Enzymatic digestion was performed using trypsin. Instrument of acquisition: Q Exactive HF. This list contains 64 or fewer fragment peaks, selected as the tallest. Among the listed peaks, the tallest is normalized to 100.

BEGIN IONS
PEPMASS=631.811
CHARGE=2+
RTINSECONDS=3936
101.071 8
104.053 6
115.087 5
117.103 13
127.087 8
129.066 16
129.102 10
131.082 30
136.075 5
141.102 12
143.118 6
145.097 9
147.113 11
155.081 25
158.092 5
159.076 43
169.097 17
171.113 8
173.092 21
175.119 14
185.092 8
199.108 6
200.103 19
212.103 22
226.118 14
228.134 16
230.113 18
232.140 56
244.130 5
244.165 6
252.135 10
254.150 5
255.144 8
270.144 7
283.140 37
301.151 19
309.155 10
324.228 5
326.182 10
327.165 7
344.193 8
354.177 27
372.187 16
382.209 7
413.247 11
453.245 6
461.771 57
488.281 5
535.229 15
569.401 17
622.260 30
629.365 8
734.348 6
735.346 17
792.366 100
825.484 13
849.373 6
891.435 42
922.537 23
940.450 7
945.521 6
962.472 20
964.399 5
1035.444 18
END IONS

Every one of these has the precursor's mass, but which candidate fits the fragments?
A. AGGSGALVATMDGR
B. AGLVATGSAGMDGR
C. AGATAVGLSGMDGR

(C)
Match counts for b and y ions: 3 for A, 4 for B and 12 for C.

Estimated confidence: 99%
Matched peaks:
a2: 101.071
imm. M: 104.053
b2: 129.066
int. AV-CO: 143.118
y1-NH3: 158.092
int. AV: 171.113
y1: 175.119
b3: 200.103
int. GAT-H2O: 212.103
int. ATA-H2O: 226.118
int. AVG: 228.134
int. GAT: 230.113
y2: 232.140
int. ATA: 244.130
b4-H2O: 283.140
b4: 301.151
a5: 344.193
b5-H2O: 354.177
b5: 372.187
b6-H2O: 453.245
y5: 535.229
y6: 622.260
y7: 735.346
y8: 792.366
y9: 891.435
y10: 962.472
Probable second peptide in the scan: ATPAPPVGPALGSK (2+, m/z 631.86): y1 147.113, b2 173.092, b3 270.144, y7 629.365, y9 825.484, y10 922.537